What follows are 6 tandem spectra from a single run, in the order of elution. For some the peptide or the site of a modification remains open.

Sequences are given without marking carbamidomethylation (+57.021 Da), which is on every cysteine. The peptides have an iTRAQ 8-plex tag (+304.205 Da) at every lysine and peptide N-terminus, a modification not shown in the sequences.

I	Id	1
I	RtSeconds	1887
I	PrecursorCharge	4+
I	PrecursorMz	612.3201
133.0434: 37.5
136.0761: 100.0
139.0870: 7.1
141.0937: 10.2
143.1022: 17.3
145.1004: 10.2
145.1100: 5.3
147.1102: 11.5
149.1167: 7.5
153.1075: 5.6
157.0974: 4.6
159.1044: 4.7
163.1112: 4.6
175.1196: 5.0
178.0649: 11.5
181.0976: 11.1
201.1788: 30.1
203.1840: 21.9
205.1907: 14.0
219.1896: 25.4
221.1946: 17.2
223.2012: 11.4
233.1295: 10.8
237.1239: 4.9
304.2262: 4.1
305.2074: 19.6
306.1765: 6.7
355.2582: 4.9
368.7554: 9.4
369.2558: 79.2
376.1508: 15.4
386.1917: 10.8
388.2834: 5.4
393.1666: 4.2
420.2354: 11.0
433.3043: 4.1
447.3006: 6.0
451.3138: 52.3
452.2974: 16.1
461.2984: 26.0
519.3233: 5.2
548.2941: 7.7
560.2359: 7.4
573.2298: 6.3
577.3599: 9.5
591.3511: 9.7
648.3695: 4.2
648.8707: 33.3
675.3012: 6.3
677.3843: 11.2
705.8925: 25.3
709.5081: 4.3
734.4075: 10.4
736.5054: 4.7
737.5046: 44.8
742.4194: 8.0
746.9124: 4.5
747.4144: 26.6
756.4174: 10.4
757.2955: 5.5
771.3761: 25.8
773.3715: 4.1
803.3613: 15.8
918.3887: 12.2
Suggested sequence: KPSPYDGGTYCCK picked at isotope +1 - 0.99
Chemical formula: C86[13C]21H169N26[15N]3O31S2 | Intensity explained: 56% | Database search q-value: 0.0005
Peak assignments: 133.0434 is Imm-C(cam), 136.0761 is Imm-Y, 306.1765 is y2^2, 369.2558 is b1^2, 376.1508 is PYD internal, 386.1917 is y3^2, 433.3043 is y1-H2O, 451.3138 is y1, 452.2974 is b3-H2O^2, 461.2984 is b3^2, 560.2359 is PSPYD internal, 591.3511 is b5^2, 648.8707 is b6^2, 677.3843 is b7^2, 705.8925 is b8^2, 709.5081 is a1, 737.5046 is b1, 747.4144 is b9-H2O^2, 756.4174 is b9^2, 771.3761 is y3

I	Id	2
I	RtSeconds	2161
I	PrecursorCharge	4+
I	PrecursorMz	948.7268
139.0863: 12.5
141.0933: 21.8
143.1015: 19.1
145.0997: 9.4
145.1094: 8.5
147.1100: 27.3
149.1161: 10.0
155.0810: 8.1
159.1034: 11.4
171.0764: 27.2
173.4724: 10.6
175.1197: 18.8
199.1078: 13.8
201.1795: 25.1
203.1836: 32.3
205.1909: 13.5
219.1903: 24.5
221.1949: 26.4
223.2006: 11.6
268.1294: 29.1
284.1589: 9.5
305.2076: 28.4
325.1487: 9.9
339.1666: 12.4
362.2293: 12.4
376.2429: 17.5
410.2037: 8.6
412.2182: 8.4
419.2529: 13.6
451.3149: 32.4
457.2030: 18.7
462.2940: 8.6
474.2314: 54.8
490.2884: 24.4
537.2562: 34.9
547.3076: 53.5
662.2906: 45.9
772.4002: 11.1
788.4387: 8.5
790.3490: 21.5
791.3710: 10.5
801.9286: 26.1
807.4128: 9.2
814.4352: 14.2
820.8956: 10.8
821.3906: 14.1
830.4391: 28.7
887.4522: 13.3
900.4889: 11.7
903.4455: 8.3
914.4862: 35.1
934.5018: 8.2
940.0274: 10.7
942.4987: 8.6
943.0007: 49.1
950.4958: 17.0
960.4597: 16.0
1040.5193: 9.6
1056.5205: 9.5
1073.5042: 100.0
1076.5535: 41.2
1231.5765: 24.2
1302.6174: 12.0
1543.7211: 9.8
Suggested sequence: GGAGPP[Oxidation]GP[Oxidation]EGGKGPAGP[Oxidation]PGPP[Oxidation]GAAGTP[Oxidation]GLQGMP[Oxidation]GER - 0.50 or GGAGPP[Oxidation]GPEGGKGP[Oxidation]AGPP[Oxidation]GPP[Oxidation]GAAGTP[Oxidation]GLQGMP[Oxidation]GER - 0.20 or something unlisted - 0.30
Peak assignments (best match): 155.0810 is GP internal, 171.0764 is P[Oxidation]G internal, 175.1197 is y1, 268.1294 is GPP[Oxidation] internal, 284.1589 is P[Oxidation]GL internal, 325.1487 is GPP[Oxidation]G internal, 339.1666 is AGPP[Oxidation] internal, 362.2293 is b1, 410.2037 is PP[Oxidation]GAA internal, 412.2182 is P[Oxidation]GLQ internal, 419.2529 is b2, 457.2030 is y4-NH3, 462.2940 is a3, 474.2314 is y4, 490.2884 is b3, 537.2562 is y10^2, 547.3076 is b4, 662.2906 is y6, 790.3490 is y7, 801.9286 is b12^2, 814.4352 is b7, 820.8956 is y17^2, 821.3906 is y17^2 13C, 830.4391 is b13^2, 903.4455 is y8, 914.4862 is b15^2, 934.5018 is b16-NH3^2, 943.0007 is b16^2, 960.4597 is y9, 1056.5205 is b9, 1073.5042 is y10, 1076.5535 is b19^2, 1231.5765 is y12, 1302.6174 is y13, 1543.7211 is y16

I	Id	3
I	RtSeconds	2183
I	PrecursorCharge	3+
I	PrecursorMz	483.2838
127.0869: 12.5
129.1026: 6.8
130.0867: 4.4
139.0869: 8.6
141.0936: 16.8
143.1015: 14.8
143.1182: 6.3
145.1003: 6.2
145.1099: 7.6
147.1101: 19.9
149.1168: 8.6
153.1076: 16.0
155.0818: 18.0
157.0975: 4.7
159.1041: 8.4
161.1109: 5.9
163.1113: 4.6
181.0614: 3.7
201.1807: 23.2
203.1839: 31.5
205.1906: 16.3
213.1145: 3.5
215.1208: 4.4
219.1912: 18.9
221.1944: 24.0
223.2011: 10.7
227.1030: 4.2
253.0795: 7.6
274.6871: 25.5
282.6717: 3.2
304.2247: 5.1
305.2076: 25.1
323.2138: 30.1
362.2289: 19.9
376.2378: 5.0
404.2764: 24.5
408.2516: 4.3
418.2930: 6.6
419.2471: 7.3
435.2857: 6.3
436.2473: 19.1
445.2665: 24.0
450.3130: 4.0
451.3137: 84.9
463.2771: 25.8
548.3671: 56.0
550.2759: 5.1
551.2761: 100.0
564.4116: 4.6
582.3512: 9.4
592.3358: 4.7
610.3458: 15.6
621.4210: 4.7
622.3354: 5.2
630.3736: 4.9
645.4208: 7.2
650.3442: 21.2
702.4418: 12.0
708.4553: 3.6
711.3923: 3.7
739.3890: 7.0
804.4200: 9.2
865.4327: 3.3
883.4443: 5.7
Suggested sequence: GTFESGLK picked at isotope +1 - 0.99
Chemical formula: C51[13C]14H107N15[15N]2O19 | Intensity explained: 25% | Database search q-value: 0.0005
Peak assignments: 362.2289 is b1, 419.2471 is y5^2, 435.2857 is a2, 445.2665 is b2-H2O, 451.3137 is y1, 463.2771 is b2, 564.4116 is y2, 582.3512 is a3, 592.3358 is b3-H2O, 610.3458 is b3, 621.4210 is y3, 708.4553 is y4, 711.3923 is a4, 739.3890 is b4, 865.4327 is b6-H2O, 883.4443 is b6

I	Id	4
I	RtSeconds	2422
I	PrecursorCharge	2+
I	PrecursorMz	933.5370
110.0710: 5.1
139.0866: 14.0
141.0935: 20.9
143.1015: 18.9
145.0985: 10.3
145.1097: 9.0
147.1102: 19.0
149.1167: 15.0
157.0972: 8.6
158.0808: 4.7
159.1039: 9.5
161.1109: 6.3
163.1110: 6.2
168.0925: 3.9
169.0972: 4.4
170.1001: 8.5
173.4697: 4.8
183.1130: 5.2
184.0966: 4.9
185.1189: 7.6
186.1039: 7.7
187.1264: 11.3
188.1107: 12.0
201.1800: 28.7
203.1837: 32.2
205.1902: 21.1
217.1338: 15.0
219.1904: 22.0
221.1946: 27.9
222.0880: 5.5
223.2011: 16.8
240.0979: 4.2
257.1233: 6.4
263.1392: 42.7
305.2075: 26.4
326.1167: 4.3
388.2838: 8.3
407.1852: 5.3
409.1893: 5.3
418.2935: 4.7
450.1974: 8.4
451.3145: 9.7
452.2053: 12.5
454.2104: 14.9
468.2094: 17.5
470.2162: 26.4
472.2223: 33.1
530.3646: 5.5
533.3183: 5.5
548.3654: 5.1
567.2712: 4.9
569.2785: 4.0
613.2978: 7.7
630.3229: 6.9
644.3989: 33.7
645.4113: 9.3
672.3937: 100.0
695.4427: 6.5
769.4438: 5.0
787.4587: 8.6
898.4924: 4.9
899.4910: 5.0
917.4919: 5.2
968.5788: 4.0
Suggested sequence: LDHLDPPQPPK picked at isotope +1 - 0.65 or something unlisted - 0.35
Peak assignments: 110.0710 is Imm-H, 305.2075 is tag ion, 418.2935 is b1, 451.3145 is y1, 533.3183 is b2, 548.3654 is y2, 645.4113 is y3, 898.4924 is b5, 899.4910 is b5 13C

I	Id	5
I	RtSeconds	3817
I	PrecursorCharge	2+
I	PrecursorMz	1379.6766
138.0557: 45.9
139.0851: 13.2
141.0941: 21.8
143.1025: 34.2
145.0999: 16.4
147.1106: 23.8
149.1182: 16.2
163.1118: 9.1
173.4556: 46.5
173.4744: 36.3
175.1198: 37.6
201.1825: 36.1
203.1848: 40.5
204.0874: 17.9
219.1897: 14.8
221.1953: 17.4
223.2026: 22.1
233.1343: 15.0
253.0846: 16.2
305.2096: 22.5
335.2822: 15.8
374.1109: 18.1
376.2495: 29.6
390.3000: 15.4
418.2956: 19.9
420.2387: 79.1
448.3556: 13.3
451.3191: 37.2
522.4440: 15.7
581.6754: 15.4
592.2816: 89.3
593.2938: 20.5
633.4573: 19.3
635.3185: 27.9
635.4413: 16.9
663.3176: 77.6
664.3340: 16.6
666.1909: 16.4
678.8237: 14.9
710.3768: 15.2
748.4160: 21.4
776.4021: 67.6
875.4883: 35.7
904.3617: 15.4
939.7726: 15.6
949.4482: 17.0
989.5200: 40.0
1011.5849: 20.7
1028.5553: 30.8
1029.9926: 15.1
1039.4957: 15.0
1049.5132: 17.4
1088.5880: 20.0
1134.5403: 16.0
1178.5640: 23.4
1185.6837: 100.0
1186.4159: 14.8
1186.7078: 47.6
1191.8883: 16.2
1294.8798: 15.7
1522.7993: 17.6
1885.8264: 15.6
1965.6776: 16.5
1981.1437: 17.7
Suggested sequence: DGDAIVNVQAIDEGWM[Oxidation]YGTVQR picked at isotope +1 - 0.80 or DGDAIVNVQAIDEGW[Oxidation]MYGTVQR picked at isotope +1 - 0.10
Peak assignments (best match): 175.1198 is y1, 305.2096 is tag ion, 420.2387 is b1, 592.2816 is b3, 663.3176 is b4, 748.4160 is a5, 776.4021 is b5, 875.4883 is b6, 989.5200 is b7, 1039.4957 is y18-NH3^2, 1049.5132 is y9-CH4SO, 1088.5880 is b8, 1178.5640 is y10-CH4SO

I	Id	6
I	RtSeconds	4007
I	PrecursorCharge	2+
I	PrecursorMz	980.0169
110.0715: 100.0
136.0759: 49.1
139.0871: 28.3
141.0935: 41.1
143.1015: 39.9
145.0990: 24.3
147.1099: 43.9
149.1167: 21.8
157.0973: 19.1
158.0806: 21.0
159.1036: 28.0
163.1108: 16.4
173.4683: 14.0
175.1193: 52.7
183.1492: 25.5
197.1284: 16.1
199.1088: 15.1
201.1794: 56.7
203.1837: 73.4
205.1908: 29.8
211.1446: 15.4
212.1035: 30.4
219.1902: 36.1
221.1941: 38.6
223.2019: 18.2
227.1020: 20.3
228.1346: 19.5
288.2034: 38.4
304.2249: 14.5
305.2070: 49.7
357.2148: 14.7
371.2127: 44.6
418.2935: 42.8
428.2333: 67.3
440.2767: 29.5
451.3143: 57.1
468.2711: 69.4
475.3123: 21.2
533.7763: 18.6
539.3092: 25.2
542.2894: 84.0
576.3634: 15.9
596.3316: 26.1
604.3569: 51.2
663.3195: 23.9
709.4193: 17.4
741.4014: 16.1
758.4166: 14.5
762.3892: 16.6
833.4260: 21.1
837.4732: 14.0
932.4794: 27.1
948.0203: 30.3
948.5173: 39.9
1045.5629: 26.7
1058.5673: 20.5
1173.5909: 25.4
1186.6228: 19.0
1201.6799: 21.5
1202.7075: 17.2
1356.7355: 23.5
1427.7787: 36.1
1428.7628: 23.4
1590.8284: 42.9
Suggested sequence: YAGLQGLM[Oxidation]SVMAEIR - 0.50 or YAGLQGLMSVM[Oxidation]AEIR - 0.35 or something unlisted - 0.15
Peak assignments (best match): 136.0759 is Imm-Y, 175.1193 is y1, 288.2034 is y2, 440.2767 is a1, 468.2711 is b1, 539.3092 is b2, 596.3316 is b3, 709.4193 is b4, 837.4732 is b5, 948.0203 is precursor-CH4SO^2, 948.5173 is precursor-CH4SO^2 13C, 1058.5673 is y10-CH4SO, 1186.6228 is y11-CH4SO

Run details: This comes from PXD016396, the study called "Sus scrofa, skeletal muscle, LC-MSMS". Species sampled: Sus scrofa domesticus. Sample conditions: run type: fraction series; strain: Duroc x Landrace x Large White crossbred; material: longissimus dorsi skeletal muscle; multiplexed diets: control (1.31% lysine), lysine deficiency (0.83% lysine), lysine rescue, pooled reference; fraction: 12. Protein digestion was performed with trypsin. Note that the data were acquired on Orbitrap Fusion with HCD fragmentation.